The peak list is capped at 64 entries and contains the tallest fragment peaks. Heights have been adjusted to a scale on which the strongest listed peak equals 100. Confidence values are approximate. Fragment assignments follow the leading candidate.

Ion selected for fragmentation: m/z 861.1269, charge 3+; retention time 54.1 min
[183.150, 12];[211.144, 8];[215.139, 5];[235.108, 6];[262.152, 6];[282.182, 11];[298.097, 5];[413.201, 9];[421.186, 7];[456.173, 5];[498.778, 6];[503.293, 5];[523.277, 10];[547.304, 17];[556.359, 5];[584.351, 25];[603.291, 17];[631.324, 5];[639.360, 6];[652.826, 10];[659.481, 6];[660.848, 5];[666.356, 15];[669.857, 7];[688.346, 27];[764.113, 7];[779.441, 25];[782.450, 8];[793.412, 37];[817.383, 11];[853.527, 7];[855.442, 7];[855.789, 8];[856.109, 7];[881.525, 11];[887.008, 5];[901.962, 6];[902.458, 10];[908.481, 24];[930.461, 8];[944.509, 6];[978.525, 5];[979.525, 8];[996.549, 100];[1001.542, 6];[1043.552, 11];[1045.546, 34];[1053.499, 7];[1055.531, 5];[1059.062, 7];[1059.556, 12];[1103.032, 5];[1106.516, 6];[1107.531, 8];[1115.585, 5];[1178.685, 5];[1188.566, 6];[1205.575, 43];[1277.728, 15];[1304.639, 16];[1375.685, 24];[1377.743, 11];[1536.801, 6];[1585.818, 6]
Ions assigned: y4 503.293 | y5 +Y 666.356 | y6 +L 779.441 | y7 +E 908.481 | y8 +H 1045.546 | y8^2 523.277 | y9 +C(cam) 1205.575 | y9^2 603.291 | y10 +V 1304.639 | y10^2 652.826 | y11 +A 1375.685 | y11^2 688.346 | y13 +PI 1585.818 | y13^2 793.412 | b5 584.351 | b7 +PT 782.450 | b8 +V 881.525 | b9 +D 996.549 | b9^2 498.778 | b10^2 +P 547.304 | b12 +IA 1277.728 | b12^2 639.360 | b14 +VC(cam) 1536.801 | b16^2 +HE 901.962 | y9-17 1188.566 | b9-18 978.525 | b9-17 979.525 | a5 556.359 | a8 853.527 | prec-17^3 855.442 | internal-LP-28 183.150 | internal-LP 211.144 | internal-TI 215.139 | internal-PIA 282.182 | internal-C(cam)H 298.097 | internal-PTVD 413.201 | b16^2 13C 902.458
Top hit: RLSNLPTVDPIAVC(cam)HELYNTIR (99%)
Modified residues: carbamidomethylation on C14
Mass error: +4.1 ppm
Share of listed intensity explained: 76%
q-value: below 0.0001
Source protein: Protein polybromo-1 (PBRM1, Q86U86)
Position in protein: 37-58
Species: Homo sapiens

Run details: Taxonomy: Homo sapiens. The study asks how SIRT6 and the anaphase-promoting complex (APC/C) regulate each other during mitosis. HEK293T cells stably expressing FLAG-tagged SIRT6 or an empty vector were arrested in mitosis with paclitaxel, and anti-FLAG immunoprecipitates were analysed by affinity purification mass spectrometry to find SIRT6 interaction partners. The peptides result from digestion with trypsin. Spectra were recorded on Q Exactive HF using HCD fragmentation.